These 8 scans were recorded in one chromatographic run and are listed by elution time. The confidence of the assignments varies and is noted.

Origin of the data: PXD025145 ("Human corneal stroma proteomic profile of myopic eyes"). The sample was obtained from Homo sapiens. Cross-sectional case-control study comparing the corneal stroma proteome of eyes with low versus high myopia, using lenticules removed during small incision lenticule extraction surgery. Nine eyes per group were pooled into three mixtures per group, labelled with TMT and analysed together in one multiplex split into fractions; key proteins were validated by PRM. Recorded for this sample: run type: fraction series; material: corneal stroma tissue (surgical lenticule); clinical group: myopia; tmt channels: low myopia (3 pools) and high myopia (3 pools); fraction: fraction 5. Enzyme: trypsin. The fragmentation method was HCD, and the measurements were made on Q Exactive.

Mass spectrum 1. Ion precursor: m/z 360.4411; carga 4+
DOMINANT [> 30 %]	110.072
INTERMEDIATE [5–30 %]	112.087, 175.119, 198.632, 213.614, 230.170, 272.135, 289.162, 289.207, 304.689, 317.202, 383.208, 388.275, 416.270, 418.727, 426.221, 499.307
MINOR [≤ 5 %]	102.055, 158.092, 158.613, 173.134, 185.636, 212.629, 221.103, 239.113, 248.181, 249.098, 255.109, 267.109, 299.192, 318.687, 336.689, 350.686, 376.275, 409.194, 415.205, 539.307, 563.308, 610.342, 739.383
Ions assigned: 175.119 y1, 289.162 y2, 426.221 y3, 213.614 y3++, 539.307 y4, 610.342 y5, 739.383 y6, 317.202 b1, 416.270 b2, 563.308 b3, 350.686 b4++, 415.205 b5++, 158.092 y1-NH3, 272.135 y2-NH3, 409.194 y3-NH3, 499.307 b3-CH4SO, 289.207 a1, 388.275 a2, 239.113 HE-CO internal, 249.098 HE-H2O internal, 267.109 HE internal, 102.055 immonium E, 110.072 immonium H, 112.087 immonium R-NH3, 230.170 intact tag
Proposed peptide: (+229.16)-SVM(+15.99)HEALHNR - near certain, 98%
Modified residues: a TMT 6/10/11-plex tag on the N-terminus and oxidation on M3 | Mass error: +0.2 ppm | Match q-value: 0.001 | Peptide ends: one end was not made by the enzyme | Stretches of unproven order: none

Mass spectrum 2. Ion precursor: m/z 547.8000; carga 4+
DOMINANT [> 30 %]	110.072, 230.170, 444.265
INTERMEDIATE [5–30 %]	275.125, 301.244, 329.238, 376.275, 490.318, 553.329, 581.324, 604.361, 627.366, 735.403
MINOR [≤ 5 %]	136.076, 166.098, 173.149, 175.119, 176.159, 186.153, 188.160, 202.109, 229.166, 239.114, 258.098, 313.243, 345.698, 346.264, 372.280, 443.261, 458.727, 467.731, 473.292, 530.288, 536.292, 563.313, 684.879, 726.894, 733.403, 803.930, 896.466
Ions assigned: 376.275 y1, 490.318 y2, 604.361 y3, 733.403 y4, 896.466 y5, 627.366 y6++, 684.879 y7++, 735.403 y8++, 803.930 y9++, 536.292 y9+++, 329.238 b1, 444.265 b2, 581.324 b3, 467.731 b6++, 473.292 y2-NH3, 726.894 y8-NH3++, 563.313 b3-H2O, 458.727 b6-H2O++, 301.244 a1, 553.329 a3, 239.114 HT internal, 275.125 HH internal, 110.072 immonium H, 136.076 immonium Y, 230.170 intact tag
Proposed peptide: (+229.16)-VDHHTDK(+229.16)YENNK(+229.16) isolated at M+1 - near certain, 99%
Modified residues: a TMT 6/10/11-plex tag on the N-terminus, a TMT 6/10/11-plex tag on K7 and a TMT 6/10/11-plex tag on K12 | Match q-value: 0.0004 | Stretches of unproven order: none

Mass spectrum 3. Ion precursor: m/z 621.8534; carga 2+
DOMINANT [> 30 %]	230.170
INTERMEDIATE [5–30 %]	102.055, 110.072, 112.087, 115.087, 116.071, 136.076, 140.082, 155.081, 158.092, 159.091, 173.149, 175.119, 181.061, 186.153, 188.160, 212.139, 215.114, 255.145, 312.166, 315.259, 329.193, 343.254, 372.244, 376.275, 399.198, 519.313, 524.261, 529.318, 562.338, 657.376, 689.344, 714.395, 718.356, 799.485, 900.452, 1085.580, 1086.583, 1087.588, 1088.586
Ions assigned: 175.119 y1, 329.193 y3, 900.452 y9, 343.254 b1, 529.318 b3, 657.376 b4, 714.395 b5, 158.092 y1-NH3, 255.145 y2-NH3, 312.166 y3-NH3, 399.198 y4-NH3, 315.259 a1, 102.055 immonium E, 112.087 immonium R-NH3, 230.170 intact tag
Proposed peptide: (+229.16)-IGEQGISGPR - near certain, 99%
Modified residues: a TMT 6/10/11-plex tag on the N-terminus | Mass error: -0.7 ppm | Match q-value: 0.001 | Peptide ends: one end was not made by the enzyme | Stretches of unproven order: G2-E3, I6-S7, G8-P9

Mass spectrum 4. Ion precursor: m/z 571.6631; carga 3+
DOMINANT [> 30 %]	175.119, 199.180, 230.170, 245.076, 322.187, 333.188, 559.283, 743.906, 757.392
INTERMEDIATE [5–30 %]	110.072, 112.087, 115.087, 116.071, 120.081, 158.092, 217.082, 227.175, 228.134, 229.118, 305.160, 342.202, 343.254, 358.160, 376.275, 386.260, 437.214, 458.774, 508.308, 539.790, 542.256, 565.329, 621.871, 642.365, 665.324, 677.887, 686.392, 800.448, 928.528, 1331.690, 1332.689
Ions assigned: 175.119 y1, 333.188 y3, 559.283 y5, 458.774 y6++, 508.308 y7++, 565.329 y8++, 621.871 y9++, 686.392 y10++, 743.906 y11++, 800.448 y12++, 227.175 b2, 342.202 b3, 158.092 y1-NH3, 542.256 y5-NH3, 199.180 a2, 217.082 DE-CO internal, 228.134 LN internal, 229.118 ID internal, 245.076 DE internal, 358.160 IDE internal, 112.087 immonium R-NH3, 230.170 intact tag
Proposed peptide: IIDELNVK(+229.16)PEGTR - near certain, 99%
Modified residues: a TMT 6/10/11-plex tag on K8 | Mass error: +0.2 ppm | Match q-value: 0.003 | Stretches of unproven order: P9-E10, G11-T12

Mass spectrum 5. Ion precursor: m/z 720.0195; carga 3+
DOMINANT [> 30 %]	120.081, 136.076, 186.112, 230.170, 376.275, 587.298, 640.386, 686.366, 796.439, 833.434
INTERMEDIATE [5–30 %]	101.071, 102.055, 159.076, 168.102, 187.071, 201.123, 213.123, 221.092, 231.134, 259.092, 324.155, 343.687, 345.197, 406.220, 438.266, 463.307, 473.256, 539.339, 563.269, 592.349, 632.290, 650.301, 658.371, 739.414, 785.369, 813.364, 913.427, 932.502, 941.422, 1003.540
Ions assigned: 376.275 y1, 539.339 y2, 640.386 y3, 563.269 b3, 650.301 b4, 813.364 b5, 941.422 b6, 632.290 b4-H2O, 785.369 a5, 913.427 a6, 101.071 immonium Q, 102.055 immonium E, 136.076 immonium Y, 230.170 intact tag
Proposed peptide: (+229.16)-MSDSYQYGEEVTYK(+229.16) - near certain, 99%
Modified residues: a TMT 6/10/11-plex tag on the N-terminus and a TMT 6/10/11-plex tag on K14 | Mass error: +1.2 ppm | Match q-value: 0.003 | Peptide ends: one end was not made by the enzyme | Stretches of unproven order: M1-D3, Y7-V11

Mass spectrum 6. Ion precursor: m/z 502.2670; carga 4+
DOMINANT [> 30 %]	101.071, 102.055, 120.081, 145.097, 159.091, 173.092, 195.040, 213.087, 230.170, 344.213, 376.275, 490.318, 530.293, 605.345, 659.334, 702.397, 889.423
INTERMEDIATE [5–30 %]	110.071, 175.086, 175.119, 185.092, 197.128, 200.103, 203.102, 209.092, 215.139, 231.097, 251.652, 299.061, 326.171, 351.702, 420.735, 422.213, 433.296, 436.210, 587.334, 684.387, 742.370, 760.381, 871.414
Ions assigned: 376.275 y1, 433.296 y2, 490.318 y3, 605.345 y4, 702.397 y5, 351.702 y5++, 344.213 b1, 530.293 b2, 659.334 b3, 760.381 b4, 889.423 b5, 587.334 y4-H2O, 684.387 y5-H2O, 742.370 b4-H2O, 871.414 b5-H2O, 145.097 TA-CO internal, 173.092 TA internal, 185.092 PD-CO internal, 197.128 IT-H2O internal, 200.103 AQ internal, 203.102 ET-CO internal, 213.087 PD internal, 215.139 IT internal, 231.097 ET internal, 101.071 immonium Q, 102.055 immonium E, 159.091 immonium W, 230.170 intact tag
Proposed peptide: (+229.16)-NWETEITAQPDGGK(+229.16) isolated at M+2 - near certain, 99%
Modified residues: a TMT 6/10/11-plex tag on the N-terminus and a TMT 6/10/11-plex tag on K14 | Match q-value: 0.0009 | Stretches of unproven order: I6-Q9

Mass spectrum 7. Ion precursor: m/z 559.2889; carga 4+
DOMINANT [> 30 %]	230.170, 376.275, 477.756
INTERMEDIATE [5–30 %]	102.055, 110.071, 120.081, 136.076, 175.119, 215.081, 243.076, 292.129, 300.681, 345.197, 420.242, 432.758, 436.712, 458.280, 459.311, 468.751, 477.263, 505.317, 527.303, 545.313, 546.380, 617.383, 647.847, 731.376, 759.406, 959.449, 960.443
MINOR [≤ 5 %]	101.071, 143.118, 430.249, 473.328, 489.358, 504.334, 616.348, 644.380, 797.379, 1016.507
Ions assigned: 376.275 y1, 345.197 b1, 458.280 b2, 545.313 b3, 616.348 b4, 731.376 b5, 459.311 y2-CH4SO, 617.383 y4-CH4SO, 527.303 b3-H2O, 102.055 immonium E, 136.076 immonium Y, 230.170 intact tag
Proposed peptide: (+229.16)-DLSADTEYQ(+0.98)ISVSAM(+15.99)K(+229.16) isolated at M+1 - toss-up, 50% / other - toss-up, 50%

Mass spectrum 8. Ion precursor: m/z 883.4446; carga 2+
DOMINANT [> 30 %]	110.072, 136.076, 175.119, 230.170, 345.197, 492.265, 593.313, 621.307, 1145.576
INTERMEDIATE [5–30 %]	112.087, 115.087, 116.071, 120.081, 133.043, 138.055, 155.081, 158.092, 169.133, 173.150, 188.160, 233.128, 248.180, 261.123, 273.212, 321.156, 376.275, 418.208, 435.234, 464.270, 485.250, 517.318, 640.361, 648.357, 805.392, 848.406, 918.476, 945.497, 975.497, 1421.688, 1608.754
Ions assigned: 175.119 y1, 435.234 y3, 848.406 y7, 1145.576 y10, 1421.688 y12, 345.197 b1, 492.265 b2, 621.307 b3, 805.392 b5, 918.476 b6, 975.497 b7, 158.092 y1-NH3, 418.208 y3-NH3, 464.270 a2, 593.313 a3, 155.081 GP internal, 233.128 P(+15.99)F-CO internal, 261.123 P(+15.99)F internal, 112.087 immonium R-NH3, 120.081 immonium F, 133.043 immonium C(cam), 230.170 intact tag
Proposed peptide: (+229.16)-DFEPSLGPVC(+57.02)P(+15.99)FR - likely, 70% / other - long shot, 30%